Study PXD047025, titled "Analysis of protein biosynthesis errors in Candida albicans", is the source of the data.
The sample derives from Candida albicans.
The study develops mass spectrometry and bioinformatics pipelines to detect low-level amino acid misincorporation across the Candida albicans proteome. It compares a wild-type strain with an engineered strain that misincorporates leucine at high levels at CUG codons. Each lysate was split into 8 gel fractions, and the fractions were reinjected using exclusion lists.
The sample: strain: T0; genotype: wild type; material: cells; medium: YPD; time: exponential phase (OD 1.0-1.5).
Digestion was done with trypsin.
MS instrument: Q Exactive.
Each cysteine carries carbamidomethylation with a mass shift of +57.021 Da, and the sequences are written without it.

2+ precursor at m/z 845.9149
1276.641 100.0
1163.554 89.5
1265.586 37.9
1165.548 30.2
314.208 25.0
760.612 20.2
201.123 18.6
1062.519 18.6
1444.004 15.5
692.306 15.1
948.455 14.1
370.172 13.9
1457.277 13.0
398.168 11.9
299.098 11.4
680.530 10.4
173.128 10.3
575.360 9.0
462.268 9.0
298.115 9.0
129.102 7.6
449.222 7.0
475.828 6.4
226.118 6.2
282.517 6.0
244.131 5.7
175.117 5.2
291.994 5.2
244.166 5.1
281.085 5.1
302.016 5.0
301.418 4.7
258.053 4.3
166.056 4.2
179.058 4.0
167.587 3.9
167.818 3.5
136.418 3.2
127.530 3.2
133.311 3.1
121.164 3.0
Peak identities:
173.13 int LS-CO
175.12 y1+
201.12 int LS
226.12 int SGV-H2O
244.13 int SGV
298.12 b4-H2O+
299.10 b4-NH3+
314.21 int VIT
398.17 b5-NH3+
462.27 y4+
575.36 y5+
948.46 y8+
1062.52 y9+
1163.55 y10+
1276.64 y11+
Hits:
#1 GNSGVITNDEELSSLR (prob. 0.90)
Molecular formula: C68H115N21O29
Precursor mass error: -1.0 ppm
Source protein: SNAP receptor (CAALFM_C602680WA, A0A1D8PPZ2)
Protein positions: 136-151